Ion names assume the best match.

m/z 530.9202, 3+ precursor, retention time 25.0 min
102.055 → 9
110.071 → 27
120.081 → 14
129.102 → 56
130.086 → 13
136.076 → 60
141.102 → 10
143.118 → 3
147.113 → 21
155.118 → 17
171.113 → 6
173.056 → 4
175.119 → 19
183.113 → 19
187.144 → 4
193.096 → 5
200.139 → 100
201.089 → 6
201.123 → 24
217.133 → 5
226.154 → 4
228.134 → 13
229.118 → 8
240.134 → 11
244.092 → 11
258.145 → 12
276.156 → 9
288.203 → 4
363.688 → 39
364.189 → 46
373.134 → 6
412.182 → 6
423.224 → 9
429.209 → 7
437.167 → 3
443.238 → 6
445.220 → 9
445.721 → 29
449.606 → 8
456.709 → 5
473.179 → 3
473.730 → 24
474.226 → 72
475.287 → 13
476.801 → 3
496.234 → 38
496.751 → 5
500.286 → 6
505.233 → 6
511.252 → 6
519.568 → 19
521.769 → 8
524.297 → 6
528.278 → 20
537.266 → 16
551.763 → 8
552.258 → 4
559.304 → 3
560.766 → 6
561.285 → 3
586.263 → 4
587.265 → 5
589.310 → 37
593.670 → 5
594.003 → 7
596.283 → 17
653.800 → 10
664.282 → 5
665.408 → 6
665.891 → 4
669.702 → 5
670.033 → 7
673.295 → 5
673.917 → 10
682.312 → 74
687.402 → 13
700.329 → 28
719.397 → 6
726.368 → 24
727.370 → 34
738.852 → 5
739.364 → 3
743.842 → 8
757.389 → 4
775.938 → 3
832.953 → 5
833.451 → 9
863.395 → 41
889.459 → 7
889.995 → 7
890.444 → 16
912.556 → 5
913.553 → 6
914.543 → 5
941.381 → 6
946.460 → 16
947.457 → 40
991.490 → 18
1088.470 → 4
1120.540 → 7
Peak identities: 200.14: a2; 682.31: y11++; 136.08: Imm-Y; 129.10: y1-H2O; 863.40: y6; 700.33: y5; 147.11: y1; 991.49: y7; 596.28: y9++; 537.27: y4; 120.08: Imm-F; 228.13: b2; 130.09: y1-NH3; 258.15: y2-H2O; 244.09: internal-GDA; 653.80: y10++; 423.22: y3; 276.16: y2; 102.06: Imm-E; 551.76: y8-H2O++; 1120.54: y8; 560.77: y8++; 373.13: internal-GDAE; 738.85: y12++; 552.26: y8-NH3++
Best match: NIGDAEKYYNFEK
Estimated probability: 99%
Monoisotopic mass: 1589.7362 Da | Error: +1.6 ppm | Intensity explained: 39% | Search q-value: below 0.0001 | Source protein: alpha-L-fucosidase (Amuc_0392, B2UNB9) | Residues the ladder does not order: none

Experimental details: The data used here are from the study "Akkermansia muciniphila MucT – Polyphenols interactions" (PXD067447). The sample was sourced from Akkermansia muciniphila ATCC BAA-835. Sample details: strain: MucT (ATCC BAA-835); material: cells; medium: basal medium; treatment: vehicle control; time: 12 h. Proteins were cut into peptides with trypsin. Instrument: Orbitrap Exploris 480 (fragmentation by HCD).